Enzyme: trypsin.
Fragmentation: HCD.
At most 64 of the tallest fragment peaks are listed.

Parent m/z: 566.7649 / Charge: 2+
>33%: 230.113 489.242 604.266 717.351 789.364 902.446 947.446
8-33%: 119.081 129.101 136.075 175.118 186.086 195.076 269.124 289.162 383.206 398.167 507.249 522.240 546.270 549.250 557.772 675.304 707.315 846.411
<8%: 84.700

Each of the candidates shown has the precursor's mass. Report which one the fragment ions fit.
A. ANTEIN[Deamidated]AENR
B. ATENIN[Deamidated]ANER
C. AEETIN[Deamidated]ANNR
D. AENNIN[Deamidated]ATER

The answer is A. b and y ions that find a matching peak: 7 for A, 4 for B, 2 for C and 1 for D.

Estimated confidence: 0.99
Peaks accounted for:
| m/z | ion |
|---|---|
| 175.118 | y1 |
| 289.162 | y2 |
| 489.242 | y4 |
| 604.266 | y5 |
| 717.351 | y6 |
| 947.446 | y8 |
| 186.086 | b2 |
| 522.240 | y9-18(2+) |
| 269.124 | b3-18 |
| 398.167 | b4-18 |